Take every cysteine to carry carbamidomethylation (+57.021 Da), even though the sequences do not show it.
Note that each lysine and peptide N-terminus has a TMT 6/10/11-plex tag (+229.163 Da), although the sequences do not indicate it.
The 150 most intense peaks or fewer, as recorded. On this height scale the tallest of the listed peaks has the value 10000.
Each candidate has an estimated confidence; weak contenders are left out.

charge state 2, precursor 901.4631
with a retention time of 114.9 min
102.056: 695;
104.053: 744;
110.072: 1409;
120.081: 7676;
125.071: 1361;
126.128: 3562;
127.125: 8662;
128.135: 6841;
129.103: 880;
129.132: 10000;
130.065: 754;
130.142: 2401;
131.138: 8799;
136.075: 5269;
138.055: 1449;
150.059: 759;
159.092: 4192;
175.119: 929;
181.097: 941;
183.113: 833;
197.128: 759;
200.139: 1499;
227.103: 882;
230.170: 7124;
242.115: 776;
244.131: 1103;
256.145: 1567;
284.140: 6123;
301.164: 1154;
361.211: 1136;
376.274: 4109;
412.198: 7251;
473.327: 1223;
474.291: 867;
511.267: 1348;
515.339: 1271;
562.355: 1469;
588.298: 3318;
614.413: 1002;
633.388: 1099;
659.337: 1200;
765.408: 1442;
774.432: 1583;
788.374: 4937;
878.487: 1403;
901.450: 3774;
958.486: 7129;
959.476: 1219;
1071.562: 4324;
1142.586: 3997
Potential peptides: {"GWDAEIGIAPWQVM": 0.99}
Share of listed intensity explained: 61%
Backbone bonds with an ion: 7 of 13
Protein's organism: Felis catus
Neutral mass: 1800.912 Da
Order not fixed by the main ion series: G1-D3, I6-G7, P10-V13
Peaks accounted for:
102.056 → E immonium
104.053 → M immonium
126.128 → reporter ion
127.125 → reporter ion
128.135 → reporter ion
129.132 → reporter ion
130.142 → reporter ion
131.138 → reporter ion
150.059 → y1
159.092 → W immonium
230.170 → intact tag
412.198 → internal PWQ
511.267 → internal PWQV
588.298 → b3
659.337 → b4
788.374 → b5
958.486 → b7
1071.562 → b8
1142.586 → b9

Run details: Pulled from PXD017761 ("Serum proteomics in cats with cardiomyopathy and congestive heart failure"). Biological source: Felis catus. Experimental condition: material: serum. The peptides result from digestion with trypsin. Which instrument? Q Exactive.